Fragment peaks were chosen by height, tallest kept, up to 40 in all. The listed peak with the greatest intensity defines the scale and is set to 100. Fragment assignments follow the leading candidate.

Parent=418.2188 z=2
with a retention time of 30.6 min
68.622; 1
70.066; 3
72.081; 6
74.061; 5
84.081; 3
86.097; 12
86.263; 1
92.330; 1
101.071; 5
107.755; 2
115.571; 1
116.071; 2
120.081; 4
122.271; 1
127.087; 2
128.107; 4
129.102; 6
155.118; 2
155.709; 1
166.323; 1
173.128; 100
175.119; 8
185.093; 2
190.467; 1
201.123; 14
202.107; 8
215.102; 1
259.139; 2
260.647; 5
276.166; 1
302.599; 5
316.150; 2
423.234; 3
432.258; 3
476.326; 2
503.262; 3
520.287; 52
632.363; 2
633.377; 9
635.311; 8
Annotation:
175.119 → y1
276.166 → y2
423.234 → y3
520.287 → y4
260.647 → y4²⁺
635.311 → y5
201.123 → b2
316.150 → b3
259.139 → y2-NH3
503.262 → y4-NH3
74.061 → a1
173.128 → a2
215.102 → internal VD
70.066 → imm. P
72.081 → imm. V
120.081 → imm. F
Suggested sequence: TVDPFTR, confident, 99%
Elemental formula: C37H58N10O12
Explained intensity: 73%
Cleavages seen: 5 of 6
Protein match: Small ribosomal subunit protein eS1 (RPS1, A0A1L9UAU6)
Observed mass: 834.423 Da
Stretches of unproven order: T1-V2

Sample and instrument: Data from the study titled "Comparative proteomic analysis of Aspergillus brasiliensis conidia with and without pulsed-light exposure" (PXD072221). Source species: Aspergillus brasiliensis CBS 101740. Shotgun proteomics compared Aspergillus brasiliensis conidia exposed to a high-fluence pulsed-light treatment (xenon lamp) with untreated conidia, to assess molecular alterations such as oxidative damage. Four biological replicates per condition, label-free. The protease here was trypsin. Spectra were acquired on Q Exactive HF.